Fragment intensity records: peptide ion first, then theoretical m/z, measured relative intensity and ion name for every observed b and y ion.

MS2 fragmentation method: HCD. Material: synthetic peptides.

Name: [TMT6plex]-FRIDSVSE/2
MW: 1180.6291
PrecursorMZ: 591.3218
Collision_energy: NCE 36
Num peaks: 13
148.060 14 y_1+
235.092 28 y_2+
377.239 2 b_1+
381.229 100 b_4++
424.745 30 b_5++
474.279 12 b_6++
517.795 20 b_7++
533.340 2 b_2+
761.451 8 b_4+
805.405 2 y_7+
848.483 11 b_5+
947.551 7 b_6+
1034.583 2 b_7+

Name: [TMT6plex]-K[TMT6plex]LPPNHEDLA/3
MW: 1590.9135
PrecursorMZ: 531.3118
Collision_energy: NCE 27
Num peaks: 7
203.139 18 y_2+
294.218 9 b_1++
350.760 27 b_2++
504.834 100 b_5++
573.363 73 b_6++
637.885 18 b_7++
695.398 36 b_8++

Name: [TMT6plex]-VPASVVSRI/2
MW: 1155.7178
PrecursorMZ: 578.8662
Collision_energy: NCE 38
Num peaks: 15
288.203 2 y_2+
329.239 92 b_1+
375.235 2 y_3+
414.751 2 y_8++
474.303 3 y_4+
497.328 3 b_3+
513.319 13 b_8++
573.372 2 y_5+
584.361 15 b_4+
660.404 4 y_6+
683.429 19 b_5+
731.441 4 y_7+
782.497 7 b_6+
828.494 100 y_8+
869.529 3 b_7+

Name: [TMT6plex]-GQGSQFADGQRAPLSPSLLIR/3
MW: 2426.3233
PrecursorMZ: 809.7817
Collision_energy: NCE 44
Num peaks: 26
175.119 100 y_1+
287.192 31 b_1+
288.203 14 y_2+
301.205 4 y_5++
401.287 7 y_3+
415.250 22 b_2+
472.272 22 b_3+
514.371 6 y_4+
559.304 39 b_4+
601.403 5 y_5+
687.362 74 b_5+
698.456 32 y_6+
704.425 25 y_13++
716.860 10 b_12++
765.387 4 b_13++
785.488 22 y_7+
821.929 8 b_14++
834.431 29 b_6+
865.445 5 b_15++
898.572 11 y_8+
905.468 14 b_7+
957.487 8 b_17++
995.625 55 y_9+
1020.495 36 b_8+
1066.662 29 y_10+
1077.516 9 b_9+

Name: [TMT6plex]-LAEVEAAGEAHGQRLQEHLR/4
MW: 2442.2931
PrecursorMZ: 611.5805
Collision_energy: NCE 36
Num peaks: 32
175.119 19 y_1+
288.203 3 y_2+
343.254 13 b_1+
414.291 16 b_2+
425.234 11 y_10+++
448.913 6 y_11+++
476.278 1 y_7++
491.927 2 y_12+++
510.934 13 y_13+++
534.613 14 y_14+++
540.307 5 y_8++
543.334 98 b_3+
554.305 2 y_4+
558.292 10 y_15+++
568.818 35 y_9++
637.347 35 y_10++
642.402 70 b_4+
672.866 39 y_11++
682.363 3 y_5+
737.387 19 y_12++
765.898 100 y_13++
771.445 70 b_5+
795.447 5 y_6+
801.416 74 y_14++
836.935 62 y_15++
842.482 28 b_6+
901.456 25 y_16++
913.519 7 b_7+
950.990 2 y_17++
970.541 6 b_8+
1099.583 5 b_9+
1170.620 4 b_10+

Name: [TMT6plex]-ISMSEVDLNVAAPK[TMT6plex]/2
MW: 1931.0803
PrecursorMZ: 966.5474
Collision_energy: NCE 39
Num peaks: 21
343.254 20 b_1+
376.276 24 y_1+
430.286 16 b_2+
473.328 100 y_2+
544.366 19 y_3+
561.327 10 b_3+
615.403 13 y_4+
648.359 11 b_4+
714.471 5 y_5+
777.401 26 b_5+
828.514 4 y_6+
876.470 8 b_6+
941.598 4 y_7+
991.497 32 b_7+
1056.625 2 y_8+
1104.581 8 b_8+
1218.624 13 b_9+
1317.692 6 b_10+
1371.768 1 y_11+
1388.729 5 b_11+
1459.766 3 b_12+

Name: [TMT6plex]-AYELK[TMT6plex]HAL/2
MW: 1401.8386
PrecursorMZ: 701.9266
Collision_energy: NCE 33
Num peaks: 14
301.207 24 b_1+
340.198 17 y_3+
464.271 11 b_2+
532.331 38 b_5++
551.827 5 y_7++
593.313 23 b_3+
600.861 94 b_6++
636.379 100 b_7++
697.456 14 y_4+
706.397 12 b_4+
810.540 13 y_5+
939.582 7 y_6+
1063.655 5 b_5+
1102.646 12 y_7+

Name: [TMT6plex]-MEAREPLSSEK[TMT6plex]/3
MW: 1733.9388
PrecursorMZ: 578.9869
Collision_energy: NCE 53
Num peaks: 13
359.199 21 b_4++
361.211 69 b_1+
376.276 47 y_1+
423.721 2 b_5++
472.247 3 b_6++
490.253 100 b_2+
505.318 10 y_2+
561.290 40 b_3+
592.350 12 y_3+
679.382 22 y_4+
717.392 4 b_4+
792.466 4 y_5+
889.519 3 y_6+

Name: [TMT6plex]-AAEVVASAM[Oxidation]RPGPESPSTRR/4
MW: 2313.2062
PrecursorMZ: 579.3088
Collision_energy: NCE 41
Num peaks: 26
175.119 41 y_1+
301.207 8 b_1+
308.680 12 y_5++
331.220 1 y_2+
352.196 29 y_6++
372.244 17 b_2+
413.890 2 y_11+++
465.244 5 y_8++
493.754 3 y_9++
501.287 100 b_3+
519.300 3 y_4+
542.281 17 y_10++
600.355 78 b_4+
616.353 5 y_5+
620.331 2 y_11++
693.374 1 b_12++
699.424 20 b_5+
703.385 4 y_6+
741.900 3 b_13++
770.461 5 b_6+
772.884 2 y_14++
806.422 1 b_14++
808.402 3 y_15++
857.493 2 b_7+
929.480 1 y_8+
1083.554 2 y_10+

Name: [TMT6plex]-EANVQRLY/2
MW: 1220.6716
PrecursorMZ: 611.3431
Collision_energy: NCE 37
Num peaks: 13
182.081 34 y_1+
295.165 24 y_2+
359.213 41 b_1+
430.250 16 b_2+
451.266 7 y_3+
464.264 73 b_6++
544.293 100 b_3+
579.325 12 y_4+
643.361 78 b_4+
678.393 11 y_5+
771.420 46 b_5+
792.436 12 y_6+
863.473 70 y_7+

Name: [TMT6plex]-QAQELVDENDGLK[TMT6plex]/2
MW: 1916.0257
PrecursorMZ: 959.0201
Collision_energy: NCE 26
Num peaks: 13
358.229 33 b_1+
376.276 33 y_1+
429.266 17 b_2+
546.381 100 y_3+
557.324 17 b_3+
686.367 17 b_4+
799.451 17 b_5+
898.520 33 b_6+
904.494 50 y_6+
1013.547 50 b_7+
1019.521 33 y_7+
1118.589 17 y_8+
1371.659 67 b_10+